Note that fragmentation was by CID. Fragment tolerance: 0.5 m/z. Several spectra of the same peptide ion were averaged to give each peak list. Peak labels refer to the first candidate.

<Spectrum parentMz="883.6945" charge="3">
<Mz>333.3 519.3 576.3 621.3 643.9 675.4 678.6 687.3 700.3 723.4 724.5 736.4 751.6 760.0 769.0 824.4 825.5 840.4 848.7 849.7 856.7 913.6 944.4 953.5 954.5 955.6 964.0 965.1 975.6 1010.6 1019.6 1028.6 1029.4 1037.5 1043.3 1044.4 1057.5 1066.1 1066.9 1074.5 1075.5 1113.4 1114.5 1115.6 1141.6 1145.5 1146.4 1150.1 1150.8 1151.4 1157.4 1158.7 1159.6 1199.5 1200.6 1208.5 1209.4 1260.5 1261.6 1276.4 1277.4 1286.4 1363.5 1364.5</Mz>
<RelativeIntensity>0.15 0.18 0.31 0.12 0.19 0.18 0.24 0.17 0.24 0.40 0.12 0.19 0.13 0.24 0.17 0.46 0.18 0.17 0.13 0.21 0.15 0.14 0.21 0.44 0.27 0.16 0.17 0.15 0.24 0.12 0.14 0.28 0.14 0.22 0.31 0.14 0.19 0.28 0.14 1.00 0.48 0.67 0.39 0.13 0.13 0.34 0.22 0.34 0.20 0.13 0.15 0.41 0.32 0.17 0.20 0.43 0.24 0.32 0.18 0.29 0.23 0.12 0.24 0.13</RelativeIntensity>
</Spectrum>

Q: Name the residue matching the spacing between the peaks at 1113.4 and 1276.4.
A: Gap: 163.0 | Match: tyrosine (Y) | Residue mass: 163.1

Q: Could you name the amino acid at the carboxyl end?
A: K, that is, lysine.

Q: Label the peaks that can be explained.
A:
mz,ion
333.3,y3
519.3,y4
576.3,y5
643.9,b11²⁺
687.3,b12²⁺
700.3,b6
723.4,y6
724.5,y6 isotope
760.0,b13-H2O²⁺
769.0,b13²⁺
824.4,y7
825.5,y7 isotope
848.7,b14²⁺
913.6,b15²⁺
944.4,b8
953.5,y8
954.5,y8 isotope
964.0,b16²⁺
975.6,y16²⁺
1028.6,b17-H2O²⁺
1037.5,b17²⁺
1043.3,b9
1044.4,b9 isotope
1066.1,b18²⁺
1113.4,y9
1114.5,y9 isotope
1150.1,b19-H2O²⁺
1157.4,b10
1158.7,b19²⁺
1199.5,b20-H2O²⁺
1208.5,b20²⁺
1276.4,y10
1277.4,y10 isotope
1286.4,b11
1363.5,y11
1364.5,y11 isotope

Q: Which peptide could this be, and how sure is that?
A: NDAM(ox)HDPM(ox)VNESYC(cam)ETFGWVSK - 99%

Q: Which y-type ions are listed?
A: y3, y4, y5, y6, y7, y8, y9, y10, y11 and y16.